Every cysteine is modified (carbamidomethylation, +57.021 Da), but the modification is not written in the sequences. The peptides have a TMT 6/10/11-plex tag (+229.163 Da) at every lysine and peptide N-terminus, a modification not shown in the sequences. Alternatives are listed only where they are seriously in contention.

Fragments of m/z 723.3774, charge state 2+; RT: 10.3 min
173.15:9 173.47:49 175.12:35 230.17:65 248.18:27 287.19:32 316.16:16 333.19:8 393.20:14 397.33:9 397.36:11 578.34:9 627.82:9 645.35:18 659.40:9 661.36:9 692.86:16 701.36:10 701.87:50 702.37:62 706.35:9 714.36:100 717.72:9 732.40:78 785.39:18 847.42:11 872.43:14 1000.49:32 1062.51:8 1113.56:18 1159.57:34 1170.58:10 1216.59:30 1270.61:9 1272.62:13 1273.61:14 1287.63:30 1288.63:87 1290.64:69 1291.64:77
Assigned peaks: b5 = 714.36 | y7 = 732.40 | whole tag = 230.17 | y1 = 175.12 | y11 = 1159.57 | b1 = 287.19 | b8 = 1000.49 | b6 = 785.39 | b9 = 1113.56 | y3-NH3 = 316.16 | b7 = 872.43 | y8 = 847.42 | b10 = 1170.58 | y6 = 661.36 | y3 = 333.19 | y10 = 1062.51
First choice: GPSQDASQLGTR
Chance of being right: 99%
Monoisotopic mass: 1444.7473 Da
Cleavages seen: 10 of 11
From protein: RING-type E3 ubiquitin transferase (CTHT_0008370, G0S013)
Residues: 289-300
Species: Chaetomium thermophilum
Observed mass: 1444.740 Da
Residues whose order the peaks leave open: S3-Q4

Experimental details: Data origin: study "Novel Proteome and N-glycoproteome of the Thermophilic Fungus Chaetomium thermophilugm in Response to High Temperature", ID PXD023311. Source organism: Thermochaetoides thermophila. The sample: strain: CGMCC 3.17990; material: mycelium; medium: CCM medium; time: 3 days growth; temperature: 30, 50 and 55 °C mixed in one TMT set; fraction: 13. The proteins were cleaved with trypsin. How were the spectra acquired? On Q Exactive Plus, using HCD.